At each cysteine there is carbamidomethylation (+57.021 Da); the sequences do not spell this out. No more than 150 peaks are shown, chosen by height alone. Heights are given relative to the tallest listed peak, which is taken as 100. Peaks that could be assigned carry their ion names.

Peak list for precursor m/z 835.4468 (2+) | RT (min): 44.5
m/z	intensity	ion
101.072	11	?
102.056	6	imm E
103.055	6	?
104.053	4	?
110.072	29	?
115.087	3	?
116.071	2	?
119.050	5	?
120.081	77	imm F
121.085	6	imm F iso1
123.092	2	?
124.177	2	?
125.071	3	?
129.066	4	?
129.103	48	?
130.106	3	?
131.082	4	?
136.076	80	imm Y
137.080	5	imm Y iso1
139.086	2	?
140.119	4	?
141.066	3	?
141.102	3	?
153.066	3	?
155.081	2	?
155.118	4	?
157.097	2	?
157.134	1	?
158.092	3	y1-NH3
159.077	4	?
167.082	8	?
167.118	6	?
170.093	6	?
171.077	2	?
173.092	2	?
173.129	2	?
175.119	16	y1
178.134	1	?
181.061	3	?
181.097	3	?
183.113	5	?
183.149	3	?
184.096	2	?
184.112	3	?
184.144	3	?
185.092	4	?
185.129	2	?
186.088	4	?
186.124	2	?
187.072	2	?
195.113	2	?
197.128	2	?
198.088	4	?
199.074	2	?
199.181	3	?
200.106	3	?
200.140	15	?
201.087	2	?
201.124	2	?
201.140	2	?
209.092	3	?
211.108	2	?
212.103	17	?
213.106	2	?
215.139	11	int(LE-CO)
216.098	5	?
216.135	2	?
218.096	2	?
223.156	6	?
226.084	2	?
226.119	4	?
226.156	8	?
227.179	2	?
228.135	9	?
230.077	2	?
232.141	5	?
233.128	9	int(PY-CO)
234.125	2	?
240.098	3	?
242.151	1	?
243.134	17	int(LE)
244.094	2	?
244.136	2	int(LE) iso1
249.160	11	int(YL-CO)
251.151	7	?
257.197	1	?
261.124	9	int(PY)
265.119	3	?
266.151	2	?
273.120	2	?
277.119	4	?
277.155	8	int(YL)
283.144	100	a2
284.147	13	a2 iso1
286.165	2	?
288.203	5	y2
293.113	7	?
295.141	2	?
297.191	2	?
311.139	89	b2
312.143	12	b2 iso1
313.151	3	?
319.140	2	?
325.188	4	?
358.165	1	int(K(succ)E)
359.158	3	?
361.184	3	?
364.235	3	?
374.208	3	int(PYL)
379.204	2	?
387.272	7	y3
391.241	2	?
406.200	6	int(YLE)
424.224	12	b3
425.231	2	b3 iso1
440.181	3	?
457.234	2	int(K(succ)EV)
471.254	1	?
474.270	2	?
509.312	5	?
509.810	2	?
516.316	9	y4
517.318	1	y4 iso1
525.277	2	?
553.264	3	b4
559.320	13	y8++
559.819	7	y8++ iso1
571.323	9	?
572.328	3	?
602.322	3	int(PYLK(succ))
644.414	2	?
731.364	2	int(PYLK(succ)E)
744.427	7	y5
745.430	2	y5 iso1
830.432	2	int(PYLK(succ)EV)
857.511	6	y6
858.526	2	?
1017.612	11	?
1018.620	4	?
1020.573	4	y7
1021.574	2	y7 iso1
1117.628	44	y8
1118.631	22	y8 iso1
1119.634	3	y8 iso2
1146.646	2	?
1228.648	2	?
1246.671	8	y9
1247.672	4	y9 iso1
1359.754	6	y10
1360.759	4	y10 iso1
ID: FYLEPYLK(succ)EVIR [confident, 99%]
Formula: C81H120N16O22; Intensity explained: 61%; Backbone bonds with an ion: 10 of 11; Source protein: Cytochrome b-c1 complex subunit 7 (Uqcrb, Q9D855); Residues: 89-100; Protein's organism: Mus musculus; Measured neutral mass: 1668.879 Da

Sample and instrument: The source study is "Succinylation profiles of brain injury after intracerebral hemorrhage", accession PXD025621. The sample was prepared from Mus musculus. The proteins were cleaved with trypsin. Run on Q Exactive HF, fragmented with HCD.